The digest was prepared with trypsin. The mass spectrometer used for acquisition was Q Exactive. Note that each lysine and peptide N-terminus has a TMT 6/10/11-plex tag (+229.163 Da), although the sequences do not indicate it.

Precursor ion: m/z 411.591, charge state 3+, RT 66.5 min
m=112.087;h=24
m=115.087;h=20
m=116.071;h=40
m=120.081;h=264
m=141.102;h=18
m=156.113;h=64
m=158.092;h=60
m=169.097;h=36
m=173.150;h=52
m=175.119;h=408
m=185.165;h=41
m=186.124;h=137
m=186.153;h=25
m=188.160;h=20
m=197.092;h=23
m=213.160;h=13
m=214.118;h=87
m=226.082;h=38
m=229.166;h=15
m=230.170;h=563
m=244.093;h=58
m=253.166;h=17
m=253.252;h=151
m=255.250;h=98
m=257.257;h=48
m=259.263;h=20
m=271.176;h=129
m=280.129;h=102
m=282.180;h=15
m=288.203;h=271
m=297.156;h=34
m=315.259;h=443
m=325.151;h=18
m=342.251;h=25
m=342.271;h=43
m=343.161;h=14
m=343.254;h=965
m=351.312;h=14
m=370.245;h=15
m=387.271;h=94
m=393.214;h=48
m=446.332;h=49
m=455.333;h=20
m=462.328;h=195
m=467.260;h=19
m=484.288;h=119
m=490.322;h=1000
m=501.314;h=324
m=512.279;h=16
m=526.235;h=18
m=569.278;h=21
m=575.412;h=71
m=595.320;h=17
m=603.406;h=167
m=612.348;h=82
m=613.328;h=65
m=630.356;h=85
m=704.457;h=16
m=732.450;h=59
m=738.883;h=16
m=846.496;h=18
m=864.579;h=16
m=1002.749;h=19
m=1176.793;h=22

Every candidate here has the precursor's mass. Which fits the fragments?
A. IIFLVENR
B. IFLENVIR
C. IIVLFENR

B, peptide IFLENVIR. Matched ions (b and y): 4 for A, 10 for B and 2 for C.

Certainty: high, 99%
Peak identities:
* 175.12 = y1
* 288.20 = y2
* 387.27 = y3
* 501.31 = y4
* 630.36 = y5
* 343.25 = b1
* 490.32 = b2
* 603.41 = b3
* 732.45 = b4
* 846.50 = b5
* 158.09 = y1-NH3
* 271.18 = y2-NH3
* 370.25 = y3-NH3
* 484.29 = y4-NH3
* 612.35 = y5-H2O
* 613.33 = y5-NH3
* 315.26 = a1
* 462.33 = a2
* 575.41 = a3
* 704.46 = a4
* 185.17 = int VI-CO
* 186.12 = int NV-CO
* 213.16 = int VI
* 214.12 = int NV
* 226.08 = int EN-H2O
* 244.09 = int EN
* 325.15 = int ENV-H2O
* 343.16 = int ENV
* 112.09 = Imm-R-NH3
* 120.08 = Imm-F
* 230.17 = intact tag